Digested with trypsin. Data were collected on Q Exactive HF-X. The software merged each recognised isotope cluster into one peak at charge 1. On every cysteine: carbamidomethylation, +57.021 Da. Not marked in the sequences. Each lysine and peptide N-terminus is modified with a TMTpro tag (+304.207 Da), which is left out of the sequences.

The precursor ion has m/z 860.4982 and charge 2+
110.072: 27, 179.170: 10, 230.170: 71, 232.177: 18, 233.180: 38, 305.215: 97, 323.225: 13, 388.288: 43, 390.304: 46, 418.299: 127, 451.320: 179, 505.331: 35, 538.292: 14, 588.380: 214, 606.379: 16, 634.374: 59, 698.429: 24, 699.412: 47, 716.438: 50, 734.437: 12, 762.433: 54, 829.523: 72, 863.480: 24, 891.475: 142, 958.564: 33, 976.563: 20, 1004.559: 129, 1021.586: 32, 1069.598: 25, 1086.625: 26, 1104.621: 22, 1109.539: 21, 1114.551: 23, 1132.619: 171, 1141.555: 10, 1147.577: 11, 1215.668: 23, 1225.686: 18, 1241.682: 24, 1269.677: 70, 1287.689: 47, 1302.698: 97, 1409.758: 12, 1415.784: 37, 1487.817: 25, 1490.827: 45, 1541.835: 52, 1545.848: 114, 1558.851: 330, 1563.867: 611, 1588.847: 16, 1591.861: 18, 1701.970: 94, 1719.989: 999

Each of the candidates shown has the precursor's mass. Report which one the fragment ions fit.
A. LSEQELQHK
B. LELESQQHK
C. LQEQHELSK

A fits best.

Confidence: 99%
Peak annotations: 110.072 (immonium H); 305.215 (cleaved tag); 390.304 (a1); 418.299 (b1); 451.320 (y1); 505.331 (b2); 588.380 (y2); 606.379 (a3); 634.374 (b3); 698.429 (y3-H2O); 699.412 (y3-NH3); 716.438 (y3); 734.437 (a4); 762.433 (b4); 829.523 (y4); 863.480 (a5); 891.475 (b5); 958.564 (y5); 976.563 (a6); 1004.559 (b6); 1069.598 (y6-NH3); 1086.625 (y6); 1104.621 (a7); 1132.619 (b7); 1215.668 (y7); 1241.682 (a8); 1269.677 (b8); 1302.698 (y8); 1719.989 (p)